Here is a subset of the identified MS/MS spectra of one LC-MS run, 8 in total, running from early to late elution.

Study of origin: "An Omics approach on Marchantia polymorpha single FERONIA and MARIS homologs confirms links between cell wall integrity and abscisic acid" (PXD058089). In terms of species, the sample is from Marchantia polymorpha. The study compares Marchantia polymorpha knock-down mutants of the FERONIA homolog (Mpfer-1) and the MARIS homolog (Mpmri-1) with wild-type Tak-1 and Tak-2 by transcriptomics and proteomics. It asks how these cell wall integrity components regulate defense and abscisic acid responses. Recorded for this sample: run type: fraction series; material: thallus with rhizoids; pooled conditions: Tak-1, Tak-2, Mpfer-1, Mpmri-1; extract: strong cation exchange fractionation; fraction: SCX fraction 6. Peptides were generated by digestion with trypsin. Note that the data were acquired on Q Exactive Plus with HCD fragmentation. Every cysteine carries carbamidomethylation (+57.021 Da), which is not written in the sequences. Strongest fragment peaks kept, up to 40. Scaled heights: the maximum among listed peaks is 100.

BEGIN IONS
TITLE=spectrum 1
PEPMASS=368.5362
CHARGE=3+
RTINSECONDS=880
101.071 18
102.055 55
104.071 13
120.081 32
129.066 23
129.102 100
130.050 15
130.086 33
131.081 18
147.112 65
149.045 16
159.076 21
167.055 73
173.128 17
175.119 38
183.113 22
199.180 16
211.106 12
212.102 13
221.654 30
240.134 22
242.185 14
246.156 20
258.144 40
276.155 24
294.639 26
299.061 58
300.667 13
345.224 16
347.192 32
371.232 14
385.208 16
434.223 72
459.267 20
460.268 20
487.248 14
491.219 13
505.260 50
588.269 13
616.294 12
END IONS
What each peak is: y1-H2O+ = 129.10, y4+ = 434.22, y1+ = 147.11, imm. E = 102.06, y5+ = 505.26, y2-H2O+ = 258.14, y1-NH3+ = 130.09, y3+ = 347.19, y2+ = 276.16, b2+ = 242.19, y5-H2O+ = 487.25, b3+ = 371.23, y6-H2O+ = 616.29
First choice: LKEVEASAEK
How sure: 99%
Modified residues: none | Intensity explained: 46%

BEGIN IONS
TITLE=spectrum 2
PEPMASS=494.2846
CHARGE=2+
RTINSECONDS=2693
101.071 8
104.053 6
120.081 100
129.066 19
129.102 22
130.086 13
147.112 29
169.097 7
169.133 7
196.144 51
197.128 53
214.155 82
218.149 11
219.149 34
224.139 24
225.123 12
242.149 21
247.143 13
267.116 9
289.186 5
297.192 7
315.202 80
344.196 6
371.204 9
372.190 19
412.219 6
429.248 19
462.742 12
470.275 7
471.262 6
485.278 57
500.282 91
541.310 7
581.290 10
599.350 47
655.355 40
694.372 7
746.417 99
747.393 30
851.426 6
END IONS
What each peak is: imm. F = 120.08, y7+ = 746.42, y5+ = 500.28, a2+ = 214.16, y3+ = 315.20, prec-H2O++ = 485.28, y6+ = 599.35, b6-H2O+ = 655.36, int. FV-CO = 219.15, y1+ = 147.11, b2-H2O+ = 224.14, y1-H2O+ = 129.10, b2+ = 242.15, b3-NH3+ = 372.19, y4+ = 429.25, y1-NH3+ = 130.09, int. FV = 247.14, b2-NH3+ = 225.12, y2+ = 218.15, b3-H2O+ = 371.20, a1+ = 101.07, b5-H2O+ = 541.31, int. PA = 169.10, y3-H2O+ = 297.19, b4-H2O+ = 470.28, b4-NH3+ = 471.26, y4-NH3+ = 412.22
First choice: QIFVANPAK
How sure: 99%
Modified residues: none | Intensity explained: 80%

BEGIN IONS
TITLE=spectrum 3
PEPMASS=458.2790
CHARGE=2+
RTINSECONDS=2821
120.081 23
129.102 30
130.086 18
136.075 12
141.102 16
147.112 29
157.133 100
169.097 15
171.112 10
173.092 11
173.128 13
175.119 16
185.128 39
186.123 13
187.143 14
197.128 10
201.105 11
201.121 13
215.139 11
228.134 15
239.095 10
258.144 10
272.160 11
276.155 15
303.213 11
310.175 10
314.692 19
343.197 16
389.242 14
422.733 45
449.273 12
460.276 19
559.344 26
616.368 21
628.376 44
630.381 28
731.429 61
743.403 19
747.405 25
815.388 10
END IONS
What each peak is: a2+ = 157.13, y7+ = 731.43, b2+ = 185.13, y1-H2O+ = 129.10, y1+ = 147.11, y6+ = 630.38, y5+ = 559.34, y4+ = 460.28, y1-NH3+ = 130.09, int. TAVA = 343.20, y2+ = 276.16, int. LT-CO = 187.14, y3+ = 389.24, prec-H2O++ = 449.27, int. TA = 173.09, int. TAV = 272.16, int. LT = 215.14, int. LT-H2O = 197.13, int. AV = 171.11, y2-H2O+ = 258.14
First choice: ALTAVAIEK
How sure: 99%
Modified residues: none | Intensity explained: 57%

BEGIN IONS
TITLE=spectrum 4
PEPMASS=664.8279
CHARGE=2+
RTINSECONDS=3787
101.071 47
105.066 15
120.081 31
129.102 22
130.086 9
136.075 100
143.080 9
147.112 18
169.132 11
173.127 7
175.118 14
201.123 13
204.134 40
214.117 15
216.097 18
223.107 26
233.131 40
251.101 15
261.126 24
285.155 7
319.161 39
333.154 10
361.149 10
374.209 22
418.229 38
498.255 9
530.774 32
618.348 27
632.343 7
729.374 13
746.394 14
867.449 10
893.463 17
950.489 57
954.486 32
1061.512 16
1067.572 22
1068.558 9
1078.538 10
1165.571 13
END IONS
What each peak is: imm. Y = 136.08, y9+ = 950.49, imm. Q = 101.07, y2+ = 204.13, y3+ = 319.16, y4+ = 418.23, y10-H2O++ = 530.77, imm. F = 120.08, y6+ = 618.35, a2+ = 223.11, y1-H2O+ = 129.10, int. SQ = 216.10, y1+ = 147.11, y8+ = 893.46, y10-NH3+ = 1061.51, b2+ = 251.10, y7+ = 746.39, y7-NH3+ = 729.37, int. SI = 201.12, y11+ = 1165.57, b3-H2O+ = 361.15, int. QGF = 333.15, y10+ = 1078.54, y1-NH3+ = 130.09, int. SI-CO = 173.13
First choice: YSQGFQSIVDGK
How sure: 99%
Modified residues: none | Intensity explained: 72%

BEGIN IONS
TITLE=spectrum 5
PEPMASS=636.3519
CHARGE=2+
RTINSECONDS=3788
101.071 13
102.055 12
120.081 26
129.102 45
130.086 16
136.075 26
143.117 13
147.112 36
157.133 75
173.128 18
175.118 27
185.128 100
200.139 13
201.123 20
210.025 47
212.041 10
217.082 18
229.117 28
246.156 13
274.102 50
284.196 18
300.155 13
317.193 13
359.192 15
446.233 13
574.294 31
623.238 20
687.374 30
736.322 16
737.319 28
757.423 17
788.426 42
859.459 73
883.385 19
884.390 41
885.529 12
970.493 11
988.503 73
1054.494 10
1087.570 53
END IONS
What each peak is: b2+ = 185.13, a2+ = 157.13, y9+ = 988.50, y8+ = 859.46, y10+ = 1087.57, y7+ = 788.43, y5+ = 574.29, y6+ = 687.37, int. VE = 229.12, y1+ = 175.12, int. VE-CO = 201.12, b3+ = 284.20, y2+ = 246.16, int. VEA = 300.16, y3+ = 317.19, y4+ = 446.23, imm. Q = 101.07, imm. E = 102.06, y9-H2O+ = 970.49
First choice: AIVEATLQEAAR
How sure: 99%
Modified residues: none | Intensity explained: 57%

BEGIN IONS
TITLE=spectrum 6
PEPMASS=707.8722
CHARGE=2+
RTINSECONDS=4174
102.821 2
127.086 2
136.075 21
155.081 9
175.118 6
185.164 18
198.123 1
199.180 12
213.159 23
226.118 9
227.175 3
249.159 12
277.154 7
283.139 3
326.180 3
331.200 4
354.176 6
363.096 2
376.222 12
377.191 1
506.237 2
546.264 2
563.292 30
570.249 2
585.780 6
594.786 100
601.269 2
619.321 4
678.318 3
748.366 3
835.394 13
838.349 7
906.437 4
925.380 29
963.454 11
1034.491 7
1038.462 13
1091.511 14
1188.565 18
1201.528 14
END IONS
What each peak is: y12++ = 594.79, y12+ = 1188.57, y11+ = 1091.51, y7+ = 835.39, a2+ = 199.18, y9+ = 963.45, int. PG = 155.08, int. PGA = 226.12, y10+ = 1034.49, int. PGAGA = 354.18, y1+ = 175.12, y12-H2O++ = 585.78, y8+ = 906.44, y5+ = 619.32, int. PGAG = 283.14, y6+ = 748.37, b2+ = 227.18, y4+ = 506.24, y11++ = 546.26, int. PG-CO = 127.09, y3+ = 377.19
First choice: LIPGAGASEIEMAR
How sure: 99%
Modified residues: none | Intensity explained: 54%
Probable second peptide in the scan: VLYLSCDPYQR/2 at m/z 707.35, with b2+ = 213.16, b3+ = 376.22, y4+ = 563.29, y5+ = 678.32, y6+ = 838.35, y7+ = 925.38, y8+ = 1038.46, y9+ = 1201.53

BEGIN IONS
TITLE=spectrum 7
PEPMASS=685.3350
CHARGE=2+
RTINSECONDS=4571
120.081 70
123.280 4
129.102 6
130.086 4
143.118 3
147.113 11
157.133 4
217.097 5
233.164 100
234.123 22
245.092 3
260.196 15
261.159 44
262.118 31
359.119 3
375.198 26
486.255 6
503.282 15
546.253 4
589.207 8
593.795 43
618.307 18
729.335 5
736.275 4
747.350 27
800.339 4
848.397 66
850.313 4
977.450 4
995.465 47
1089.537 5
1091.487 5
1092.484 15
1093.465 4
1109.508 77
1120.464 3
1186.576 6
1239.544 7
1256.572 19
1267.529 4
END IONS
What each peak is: a2+ = 233.16, y9+ = 1109.51, imm. F = 120.08, y7+ = 848.40, b2+ = 261.16, int. FN = 262.12, y6+ = 747.35, b3+ = 375.20, int. FN-CO = 234.12, y10+ = 1256.57, y5+ = 618.31, y2+ = 260.20, y4+ = 503.28, y1+ = 147.11, y10-NH3+ = 1239.54, y4-NH3+ = 486.26, y1-H2O+ = 129.10, y9-H2O+ = 1091.49, y6-H2O+ = 729.34, y9-H2O++ = 546.25, y1-NH3+ = 130.09, int. DQD = 359.12
First choice: IFNFTEDQDLK
How sure: 99%
Modified residues: none | Intensity explained: 77%

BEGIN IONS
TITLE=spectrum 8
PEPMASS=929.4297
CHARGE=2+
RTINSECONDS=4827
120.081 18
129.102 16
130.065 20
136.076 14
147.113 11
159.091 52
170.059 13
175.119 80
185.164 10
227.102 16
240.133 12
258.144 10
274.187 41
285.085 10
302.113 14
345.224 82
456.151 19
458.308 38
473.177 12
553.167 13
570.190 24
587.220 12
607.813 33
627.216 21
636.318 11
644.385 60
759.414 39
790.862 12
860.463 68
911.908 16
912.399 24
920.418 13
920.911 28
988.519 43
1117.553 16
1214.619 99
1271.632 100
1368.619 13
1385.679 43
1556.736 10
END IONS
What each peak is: y11+ = 1271.63, y10+ = 1214.62, y3+ = 345.22, y1+ = 175.12, y7+ = 860.46, y5+ = 644.39, imm. W = 159.09, y8+ = 988.52, y12+ = 1385.68, y2+ = 274.19, y6+ = 759.41, y4+ = 458.31, y10++ = 607.81, prec-NH3++ = 920.91, b5-NH3+ = 570.19, b6-NH3+ = 627.22, b4-NH3+ = 456.15, int. PE = 227.10, y9+ = 1117.55, b2+ = 302.11, prec-H2O++ = 920.42, b4+ = 473.18, b5+ = 587.22, y11++ = 636.32, y14+ = 1556.74
First choice: WDGNNGPEQTDWLAVR
How sure: 99%
Modified residues: none | Intensity explained: 82%